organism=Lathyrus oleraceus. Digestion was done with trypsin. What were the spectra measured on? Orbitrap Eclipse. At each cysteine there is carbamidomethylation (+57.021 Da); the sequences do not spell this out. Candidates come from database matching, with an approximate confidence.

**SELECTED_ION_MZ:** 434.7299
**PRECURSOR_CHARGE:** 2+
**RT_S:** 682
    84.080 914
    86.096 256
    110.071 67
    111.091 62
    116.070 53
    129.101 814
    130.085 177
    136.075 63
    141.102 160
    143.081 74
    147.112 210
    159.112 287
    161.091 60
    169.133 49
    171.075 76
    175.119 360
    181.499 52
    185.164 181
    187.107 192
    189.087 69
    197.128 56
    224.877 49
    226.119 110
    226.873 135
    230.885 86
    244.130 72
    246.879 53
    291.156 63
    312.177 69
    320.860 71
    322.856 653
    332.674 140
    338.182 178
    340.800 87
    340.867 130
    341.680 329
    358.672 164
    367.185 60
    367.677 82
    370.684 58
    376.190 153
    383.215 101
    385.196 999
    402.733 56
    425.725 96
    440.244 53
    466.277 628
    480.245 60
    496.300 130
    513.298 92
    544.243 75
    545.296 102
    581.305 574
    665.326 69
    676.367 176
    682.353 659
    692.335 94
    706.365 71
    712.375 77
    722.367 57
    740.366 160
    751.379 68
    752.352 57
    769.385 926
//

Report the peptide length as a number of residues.
It contains 7 residues.

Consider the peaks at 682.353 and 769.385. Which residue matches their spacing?
The residue mass of serine (S) is 87.032, which matches the gap of 87.032.

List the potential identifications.
VSTDKYR
How sure: secure

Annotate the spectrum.
y6^2 385.196, y6 769.385, immonium K-NH3 84.080, y5 682.353, y3 466.277, y4 581.305, y1 175.119, y5^2 341.680, a2 159.112, b2 187.107, y2 338.182, y6-H2O^2 376.190, y5-H2O^2 332.674, precursor-H2O^2 425.725, internal ST-H2O 171.075, internal DK 244.130, internal ST 189.087, y5-NH3 665.326, y6-H2O 751.379, immonium Y 136.075, y4^2 291.156, internal ST-CO 161.091, y6-NH3 752.352

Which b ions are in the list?
b2.

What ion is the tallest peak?
The peak at m/z 385.196 is y6^2: the last 6 residues (STDKYR), charge 2+.

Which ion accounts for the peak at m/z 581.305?
That's y4 at m/z 581.305, in other words the last 4 residues (DKYR), charge 1+.